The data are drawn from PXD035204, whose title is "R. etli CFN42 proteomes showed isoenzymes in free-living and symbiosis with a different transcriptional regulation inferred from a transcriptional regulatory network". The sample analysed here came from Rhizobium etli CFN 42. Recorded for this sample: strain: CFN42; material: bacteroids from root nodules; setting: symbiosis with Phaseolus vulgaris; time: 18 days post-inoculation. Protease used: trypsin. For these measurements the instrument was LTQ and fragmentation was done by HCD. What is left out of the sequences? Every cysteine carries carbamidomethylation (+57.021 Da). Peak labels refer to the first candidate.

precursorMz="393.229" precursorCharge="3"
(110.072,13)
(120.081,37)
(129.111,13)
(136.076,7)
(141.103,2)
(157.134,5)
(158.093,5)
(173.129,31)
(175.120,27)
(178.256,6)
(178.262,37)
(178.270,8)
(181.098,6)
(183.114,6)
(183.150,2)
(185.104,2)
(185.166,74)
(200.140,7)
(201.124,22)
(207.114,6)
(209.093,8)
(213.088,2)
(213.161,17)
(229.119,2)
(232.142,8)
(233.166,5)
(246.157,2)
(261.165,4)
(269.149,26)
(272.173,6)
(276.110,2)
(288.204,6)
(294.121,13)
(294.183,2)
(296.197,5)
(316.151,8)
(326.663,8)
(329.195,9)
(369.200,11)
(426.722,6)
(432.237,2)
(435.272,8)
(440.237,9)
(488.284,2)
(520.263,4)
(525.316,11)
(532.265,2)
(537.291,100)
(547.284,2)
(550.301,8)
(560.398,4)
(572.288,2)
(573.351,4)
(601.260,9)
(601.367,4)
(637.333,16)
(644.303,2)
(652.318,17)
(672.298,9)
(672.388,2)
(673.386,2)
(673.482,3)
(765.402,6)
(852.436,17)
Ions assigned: 537.291 y5 | 185.166 a2 | 173.129 internal-LS-CO | 175.120 y1 | 269.149 y5++ | 201.124 internal-LS | 213.161 b2 | 652.318 y6 | 852.436 y8 | 110.072 immonium H | 369.200 y3 | 440.237 y4 | 316.151 internal-SLD | 232.142 y2 | 326.663 y6++ | 183.114 internal-LS-H2O | 426.722 y8++ | 765.402 y7 | 158.093 y1-NH3 | 520.263 y5-NH3 | 213.088 internal-DP | 185.104 y3++ | 229.119 internal-LD
Proposed peptide: LVLSLDPAHGR
Confidence: confident
Mods: none | Chemical formula: C52H88N16O15 | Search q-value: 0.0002 | From protein: DNA replication and repair protein RecF (recF, Q2KDX0) | Precursor neutral mass: 1176.665 Da